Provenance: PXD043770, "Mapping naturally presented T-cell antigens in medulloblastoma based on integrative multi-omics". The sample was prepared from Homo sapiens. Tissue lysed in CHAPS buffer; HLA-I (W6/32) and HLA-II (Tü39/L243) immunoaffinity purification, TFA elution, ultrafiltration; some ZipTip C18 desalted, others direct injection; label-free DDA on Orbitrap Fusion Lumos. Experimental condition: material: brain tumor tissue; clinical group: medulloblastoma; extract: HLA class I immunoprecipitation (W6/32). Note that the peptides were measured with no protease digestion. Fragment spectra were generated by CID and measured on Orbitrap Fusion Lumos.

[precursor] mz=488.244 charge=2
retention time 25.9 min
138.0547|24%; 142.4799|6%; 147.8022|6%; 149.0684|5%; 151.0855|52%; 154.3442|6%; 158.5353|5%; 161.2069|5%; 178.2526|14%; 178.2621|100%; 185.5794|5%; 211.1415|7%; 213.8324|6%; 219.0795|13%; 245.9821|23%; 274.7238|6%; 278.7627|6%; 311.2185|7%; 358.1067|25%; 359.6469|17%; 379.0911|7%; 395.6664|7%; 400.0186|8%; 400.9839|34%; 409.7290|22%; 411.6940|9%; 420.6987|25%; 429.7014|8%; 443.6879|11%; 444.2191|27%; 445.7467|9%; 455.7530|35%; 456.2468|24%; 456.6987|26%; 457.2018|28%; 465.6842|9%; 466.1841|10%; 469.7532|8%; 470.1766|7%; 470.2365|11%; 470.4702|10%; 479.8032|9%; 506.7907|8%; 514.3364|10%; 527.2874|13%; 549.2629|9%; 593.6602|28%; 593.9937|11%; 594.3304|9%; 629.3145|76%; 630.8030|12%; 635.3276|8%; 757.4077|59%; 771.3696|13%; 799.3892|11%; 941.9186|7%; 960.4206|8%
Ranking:
1. AM(ox)KPPETSV: 99%
Modified residues: oxidation on M2 | Formula: C41H70N10O15S | Backbone bonds with an ion: 4 of 8 | Protein match: Clathrin coat assembly protein AP180 (SNAP91, O60641) | Location: 497-505 | Precursor neutral mass: 974.473 Da | Order not shown by the fragments: A1-M2, P4-T7
Annotated peaks:
y(6)	629.3145
y(7)	757.4077
b(8)-H2O++	420.6987
parent-CH4SO++	456.2468
b(2)	219.0795
b(7)	771.3696
b(8)++	429.7014